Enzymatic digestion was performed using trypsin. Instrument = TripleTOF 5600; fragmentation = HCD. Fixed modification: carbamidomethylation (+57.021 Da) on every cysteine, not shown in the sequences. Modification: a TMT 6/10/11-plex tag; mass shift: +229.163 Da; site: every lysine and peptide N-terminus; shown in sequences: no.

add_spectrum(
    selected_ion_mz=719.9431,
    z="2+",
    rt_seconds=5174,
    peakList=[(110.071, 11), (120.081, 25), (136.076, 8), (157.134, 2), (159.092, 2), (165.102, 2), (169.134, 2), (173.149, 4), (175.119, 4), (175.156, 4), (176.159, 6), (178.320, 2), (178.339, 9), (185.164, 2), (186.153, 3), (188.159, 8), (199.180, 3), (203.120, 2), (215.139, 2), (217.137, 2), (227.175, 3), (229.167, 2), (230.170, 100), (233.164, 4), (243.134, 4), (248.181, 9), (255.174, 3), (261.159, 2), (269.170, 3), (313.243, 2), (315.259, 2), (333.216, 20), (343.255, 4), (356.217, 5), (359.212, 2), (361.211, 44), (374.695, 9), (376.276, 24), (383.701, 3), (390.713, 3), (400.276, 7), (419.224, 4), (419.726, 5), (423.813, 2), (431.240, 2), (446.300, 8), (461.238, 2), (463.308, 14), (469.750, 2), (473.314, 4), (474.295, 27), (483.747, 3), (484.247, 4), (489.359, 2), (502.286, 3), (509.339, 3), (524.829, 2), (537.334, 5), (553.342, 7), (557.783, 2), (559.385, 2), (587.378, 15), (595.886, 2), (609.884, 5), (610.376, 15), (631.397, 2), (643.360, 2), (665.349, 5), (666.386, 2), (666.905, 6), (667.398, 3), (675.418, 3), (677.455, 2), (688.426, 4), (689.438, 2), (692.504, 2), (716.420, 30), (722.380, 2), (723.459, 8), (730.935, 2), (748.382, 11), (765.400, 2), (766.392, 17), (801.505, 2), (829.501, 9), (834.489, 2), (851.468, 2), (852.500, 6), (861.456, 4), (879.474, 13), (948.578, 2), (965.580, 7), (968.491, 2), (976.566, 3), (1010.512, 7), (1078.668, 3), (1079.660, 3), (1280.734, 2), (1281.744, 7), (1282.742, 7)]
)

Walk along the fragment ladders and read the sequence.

The neutral mass of the precursor (m/z 719.9431, 2+) is 1437.872 Da.

Reading from the C-terminal end, the y series starts at water plus a proton (19.018):
y1 376.276: +357.258 = K(+229.16)
y2 463.308: +87.032 = S
y3 610.376: +147.068 = F
y4 723.459: +113.083 = L/I
y5 852.500: +129.041 = E
y6 965.580: +113.080 = L/I
y7 1078.668: +113.088 = L/I
MH+ - last y ion: 360.21 = M with the terminal +229.16

The b series goes from the N-terminus, and its starting value is a proton (1.007):
b1 361.211: +360.204 = M with the terminal +229.16
b2 474.295: +113.084 = L/I
b3 587.378: +113.083 = L/I
b4 716.420: +129.042 = E
b5 829.501: +113.081 = L/I
b6 976.566: +147.065 = F
Gap between the last b ion and the whole peptide (MH+, less water): 444.30 = a gap, perhaps K(+229.16) + S

This spectrum was matched to MILELFSK, which has a computed mass of 1437.867 Da. Telling L from I takes more than these masses.

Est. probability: 99%
Assignments:
ion	m/z
immonium F	120.08
whole tag	230.17
a1	333.22
int(ILE)	356.22
b1	361.21
y1	376.28
a2	446.30
y2	463.31
b2	474.30
a3	559.39
b3	587.38
y3	610.38
a4	688.43
b4	716.42
y4	723.46
a5	801.51
b5	829.50
y5-H2O	834.49
y5	852.50
a6	948.58
y6	965.58
b6	976.57
y7	1078.67